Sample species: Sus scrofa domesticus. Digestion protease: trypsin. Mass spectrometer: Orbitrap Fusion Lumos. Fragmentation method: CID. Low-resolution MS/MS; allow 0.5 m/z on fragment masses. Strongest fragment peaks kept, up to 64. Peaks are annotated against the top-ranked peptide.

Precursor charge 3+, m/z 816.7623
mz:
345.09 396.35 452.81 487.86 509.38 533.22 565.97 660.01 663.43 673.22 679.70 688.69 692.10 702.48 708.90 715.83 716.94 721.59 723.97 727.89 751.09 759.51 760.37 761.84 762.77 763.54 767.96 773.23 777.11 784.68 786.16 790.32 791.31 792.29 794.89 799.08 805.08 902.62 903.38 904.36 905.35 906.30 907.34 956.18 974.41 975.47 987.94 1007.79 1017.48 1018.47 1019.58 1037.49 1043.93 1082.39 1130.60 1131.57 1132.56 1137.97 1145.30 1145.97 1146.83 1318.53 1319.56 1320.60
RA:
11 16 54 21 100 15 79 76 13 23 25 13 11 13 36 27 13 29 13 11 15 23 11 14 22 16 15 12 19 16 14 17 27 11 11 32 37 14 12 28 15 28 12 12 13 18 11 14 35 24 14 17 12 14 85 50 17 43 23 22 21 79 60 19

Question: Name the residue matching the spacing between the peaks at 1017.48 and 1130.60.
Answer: A residue mass of 113.08, that of leucine or isoleucine (L/I), matches the observed gap of 113.12.

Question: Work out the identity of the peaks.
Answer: 533.22 is y5+ | 906.30 is y8+ +EDE | 1318.53 is y12+ | 660.01 is y12++ | 791.31 is b5+ | 904.36 is b6+ +I | 452.81 is b6++ | 1017.48 is b7+ +L | 509.38 is b7++ | 1130.60 is b8+ +L | 565.97 is b8++ | 1137.97 is b19++ | 345.09 is y3+ or b1+ | 773.23 is b5-H2O+ or y14++ | 792.29 is b5+ isotope | 905.35 is b6+ isotope | 907.34 is y8+ isotope | 1018.47 is b7+ isotope | 1131.57 is b8+ isotope | 1319.56 is y12+ isotope

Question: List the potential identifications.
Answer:
1. (+229.16)-DLSM(+15.99)VILLPDSIEDESTGLR, probability 99%

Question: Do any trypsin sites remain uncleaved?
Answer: Zero.